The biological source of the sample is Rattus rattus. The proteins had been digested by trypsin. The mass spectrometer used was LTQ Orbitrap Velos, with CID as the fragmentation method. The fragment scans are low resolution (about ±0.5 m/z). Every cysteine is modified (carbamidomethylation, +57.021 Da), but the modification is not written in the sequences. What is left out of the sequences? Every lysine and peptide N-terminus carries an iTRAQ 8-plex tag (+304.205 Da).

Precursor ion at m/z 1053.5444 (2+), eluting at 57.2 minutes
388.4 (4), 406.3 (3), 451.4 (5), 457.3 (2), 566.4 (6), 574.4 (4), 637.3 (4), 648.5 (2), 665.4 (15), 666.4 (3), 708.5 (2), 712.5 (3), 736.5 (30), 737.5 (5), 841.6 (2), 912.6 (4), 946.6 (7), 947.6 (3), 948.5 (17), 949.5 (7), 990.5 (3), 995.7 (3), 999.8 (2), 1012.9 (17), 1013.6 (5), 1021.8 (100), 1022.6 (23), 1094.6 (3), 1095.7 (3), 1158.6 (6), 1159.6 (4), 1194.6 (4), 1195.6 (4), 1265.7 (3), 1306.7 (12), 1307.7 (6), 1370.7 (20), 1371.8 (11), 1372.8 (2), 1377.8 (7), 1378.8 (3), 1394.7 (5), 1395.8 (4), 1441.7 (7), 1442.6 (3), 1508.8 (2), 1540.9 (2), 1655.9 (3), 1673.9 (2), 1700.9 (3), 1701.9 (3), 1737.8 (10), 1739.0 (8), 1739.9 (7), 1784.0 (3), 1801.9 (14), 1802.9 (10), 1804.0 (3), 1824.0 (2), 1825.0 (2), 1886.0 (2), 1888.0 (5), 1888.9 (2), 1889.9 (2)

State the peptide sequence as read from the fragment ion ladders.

Precursor: m/z 1053.5444; charge: 2+; neutral mass: 2105.074 Da.

y series, reading in from the C-terminus, initial value water plus a proton (19.018):
y1 451.4: +432.4 = K(+304.21)
y? 841.6: +390.2 = unidentified residues
y? 912.6: +71.0 = A
y? 1158.6: +246.0 = perhaps D + M, or F + V, or M(+15.99) + V (order unknown)
y? 1370.7: +212.1 = perhaps D + P, or L/I + V (order unknown)
y? 1441.7: +71.0 = A
y? 1540.9: +99.2 = V
y? 1700.9: +160.0 = C(+57.02)
Mass difference, last y ion to MH+: 405.2 = T with the terminal +304.21

For the b series, read from the N-terminus and start from a proton (1.007):
b1 406.3: +405.3 = T with the terminal +304.21
b2 566.4: +160.1 = C(+57.02)
b3 665.4: +99.0 = V
b4 736.5: +71.1 = A
b6 948.5: +212.0 = perhaps D + P, or L/I + V (order unknown)
b8 1194.6: +246.1 = perhaps D + M, or F + V, or M(+15.99) + V (order unknown)
b9 1265.7: +71.1 = A
b10 1394.7: +129.0 = E
b11 1508.8: +114.1 = N
b12 1655.9: +147.1 = a gap consistent with F, or M(+15.99)
Difference between MH+ less water and the last b ion: 432.2 = K(+304.21)

The steps fix TCVA{212.0}{246.1}AEN{147.1}K, where a mass stands for residues that they leave open.

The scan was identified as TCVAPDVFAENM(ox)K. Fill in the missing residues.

PD weighs 212.080, for the gap of 212.0.
VF weighs 246.137, for the gap of 246.1.
M(ox) weighs 147.035, for the gap of 147.1.
Its calculated mass is 2105.075 Da, and the precursor gives 2105.074.

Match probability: 99%
Ion assignments: 451.4 -> y1 +K, 841.6 -> y4 +ENM(ox), 912.6 -> y5 +A, 1158.6 -> y7 +VF, 1370.7 -> y9 +PD, 1441.7 -> y10 +A, 1540.9 -> y11 +V, 1700.9 -> y12 +C, 406.3 -> b1 +T, 566.4 -> b2 +C, 665.4 -> b3 +V, 736.5 -> b4 +A, 948.5 -> b6 +PD, 1194.6 -> b8 +VF, 1265.7 -> b9 +A, 1394.7 -> b10 +E, 1508.8 -> b11 +N, 1655.9 -> b12 +M(ox), 708.5 -> a4, 666.4 -> b3 iso1, 737.5 -> b4 iso1, 949.5 -> b6 iso1, 1159.6 -> y7 iso1, 1195.6 -> b8 iso1, 1371.8 -> y9 iso1, 1395.8 -> b10 iso1, 1442.6 -> y10 iso1, 1701.9 -> y12 iso1